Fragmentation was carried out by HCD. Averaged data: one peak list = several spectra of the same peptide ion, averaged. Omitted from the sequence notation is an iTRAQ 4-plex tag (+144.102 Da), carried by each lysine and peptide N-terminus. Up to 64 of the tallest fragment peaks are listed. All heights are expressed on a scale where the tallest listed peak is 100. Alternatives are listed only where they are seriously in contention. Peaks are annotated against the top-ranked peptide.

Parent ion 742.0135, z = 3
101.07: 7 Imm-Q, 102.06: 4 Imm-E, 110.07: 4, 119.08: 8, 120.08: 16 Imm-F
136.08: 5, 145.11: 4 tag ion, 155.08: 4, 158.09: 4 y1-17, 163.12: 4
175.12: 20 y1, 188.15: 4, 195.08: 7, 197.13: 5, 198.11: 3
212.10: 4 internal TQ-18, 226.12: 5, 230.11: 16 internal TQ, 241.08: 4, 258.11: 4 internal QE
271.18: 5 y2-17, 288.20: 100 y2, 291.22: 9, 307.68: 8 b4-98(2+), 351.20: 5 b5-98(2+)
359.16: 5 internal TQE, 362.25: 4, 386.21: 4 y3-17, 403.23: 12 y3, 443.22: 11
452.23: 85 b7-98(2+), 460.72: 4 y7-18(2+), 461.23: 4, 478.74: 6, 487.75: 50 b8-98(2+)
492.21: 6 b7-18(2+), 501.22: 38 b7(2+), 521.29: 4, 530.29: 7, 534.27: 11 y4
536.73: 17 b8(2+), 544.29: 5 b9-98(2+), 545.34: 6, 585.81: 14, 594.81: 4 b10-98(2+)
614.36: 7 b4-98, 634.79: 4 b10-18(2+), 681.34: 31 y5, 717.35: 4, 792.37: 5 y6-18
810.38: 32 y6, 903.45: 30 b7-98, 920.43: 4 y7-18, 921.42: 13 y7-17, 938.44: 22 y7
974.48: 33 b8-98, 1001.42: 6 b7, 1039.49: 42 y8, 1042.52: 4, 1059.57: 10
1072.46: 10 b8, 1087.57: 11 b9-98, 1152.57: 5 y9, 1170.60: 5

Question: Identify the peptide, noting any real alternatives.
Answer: RMIS(ph)SSDAITQEFMDLR (0.90); else RMISS(ph)SDAITQEFMDLR (0.10)

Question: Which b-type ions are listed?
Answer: b7 and b8.

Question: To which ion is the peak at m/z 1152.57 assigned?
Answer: mz=1152.57; ion=y9; description=the last 9 residues (ITQEFMDLR), charge 1+